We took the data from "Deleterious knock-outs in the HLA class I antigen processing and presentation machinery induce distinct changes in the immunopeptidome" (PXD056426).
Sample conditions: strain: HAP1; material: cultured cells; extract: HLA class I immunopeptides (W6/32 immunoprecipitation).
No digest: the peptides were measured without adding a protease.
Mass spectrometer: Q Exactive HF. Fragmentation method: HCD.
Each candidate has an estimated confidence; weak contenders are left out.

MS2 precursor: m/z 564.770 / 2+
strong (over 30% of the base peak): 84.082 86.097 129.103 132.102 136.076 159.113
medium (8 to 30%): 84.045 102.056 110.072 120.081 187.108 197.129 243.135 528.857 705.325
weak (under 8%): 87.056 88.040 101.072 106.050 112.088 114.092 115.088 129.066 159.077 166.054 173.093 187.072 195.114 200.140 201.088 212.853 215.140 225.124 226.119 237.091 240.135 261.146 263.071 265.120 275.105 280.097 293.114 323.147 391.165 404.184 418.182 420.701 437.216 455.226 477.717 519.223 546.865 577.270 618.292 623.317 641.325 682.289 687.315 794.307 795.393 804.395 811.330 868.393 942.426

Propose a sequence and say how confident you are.
SVM[Oxidation]DKQYEI, 0.99

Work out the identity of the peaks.
E-H2O immonium: 84.045
K-NH3 immonium: 84.082
L/I immonium: 86.097
D immonium: 88.040
Q immonium: 101.072
E immonium: 102.056
y1-H2O: 114.092
y1: 132.102
Y immonium: 136.076
a2: 159.113
b2: 187.108
y2-H2O: 243.135
y2: 261.146
internal M[Oxidation]D: 263.071
internal YE-CO: 265.120
internal YE-H2O: 275.105
internal YE: 293.114
internal M[Oxidation]DK: 391.165
internal M[Oxidation]DKQ: 519.223
b5: 577.270
b6-CH4SO: 641.325
b6-H2O: 687.315
b6: 705.325
y6: 795.393
b7-CH4SO: 804.395
b7: 868.393
y7: 942.426

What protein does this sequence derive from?
D-aminoacyl-tRNA deacylase 1 (DTD1, Q8TEA8), residues 66 to 74.

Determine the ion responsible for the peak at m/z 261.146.
m/z 261.146 is y2: the last 2 residues (EI), charge 1+.